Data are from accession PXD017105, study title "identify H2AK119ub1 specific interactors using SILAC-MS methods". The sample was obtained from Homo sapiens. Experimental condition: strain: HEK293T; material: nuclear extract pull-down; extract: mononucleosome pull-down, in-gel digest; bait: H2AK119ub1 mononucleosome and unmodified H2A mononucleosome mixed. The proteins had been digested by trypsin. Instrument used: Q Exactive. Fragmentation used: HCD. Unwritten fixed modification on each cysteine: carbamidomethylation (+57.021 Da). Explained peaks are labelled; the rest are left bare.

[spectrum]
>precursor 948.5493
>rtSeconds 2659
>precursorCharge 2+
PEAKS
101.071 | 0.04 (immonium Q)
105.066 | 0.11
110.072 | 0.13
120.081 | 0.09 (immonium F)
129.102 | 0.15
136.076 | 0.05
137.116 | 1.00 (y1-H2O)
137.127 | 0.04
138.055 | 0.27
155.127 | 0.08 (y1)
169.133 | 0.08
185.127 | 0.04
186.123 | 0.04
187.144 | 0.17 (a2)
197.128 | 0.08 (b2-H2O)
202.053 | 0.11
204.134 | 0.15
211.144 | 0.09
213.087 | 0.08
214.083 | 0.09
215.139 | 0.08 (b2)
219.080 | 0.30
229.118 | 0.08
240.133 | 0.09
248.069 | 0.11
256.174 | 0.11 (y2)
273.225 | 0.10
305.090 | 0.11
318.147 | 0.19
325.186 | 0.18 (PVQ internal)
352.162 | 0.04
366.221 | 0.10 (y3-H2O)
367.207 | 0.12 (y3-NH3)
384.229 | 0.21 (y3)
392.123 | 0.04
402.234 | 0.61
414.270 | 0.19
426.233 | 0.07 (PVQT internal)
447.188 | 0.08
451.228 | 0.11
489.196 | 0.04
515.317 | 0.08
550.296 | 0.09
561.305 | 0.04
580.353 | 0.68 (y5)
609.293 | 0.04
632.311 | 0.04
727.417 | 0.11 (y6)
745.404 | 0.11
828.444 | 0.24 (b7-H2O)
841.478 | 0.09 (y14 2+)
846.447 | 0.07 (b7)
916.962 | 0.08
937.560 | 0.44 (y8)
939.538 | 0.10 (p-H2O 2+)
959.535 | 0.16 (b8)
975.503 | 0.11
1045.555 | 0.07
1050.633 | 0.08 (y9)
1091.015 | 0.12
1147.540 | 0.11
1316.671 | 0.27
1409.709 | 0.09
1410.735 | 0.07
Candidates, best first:
  TLK(+8.01)K(+8.01)DEDIPLFPVQTK(+8.01), high, 99%
Modified residues: a heavy SILAC label on K3, a heavy SILAC label on K4 and a heavy SILAC label on K16
Elemental formula: C68[13C]18H142N14[15N]6O26
Precursor error: +0.5 ppm
Matched intensity: 47%
Backbone bonds with an ion: 8 of 15
From protein: ATP-dependent RNA helicase DDX24 (DDX24, Q9GZR7)
Position in protein: 705-720
Precursor neutral mass: 1895.084 Da
Stretches of unproven order: T1-L2, K3-D7, P9-L10, P12-V13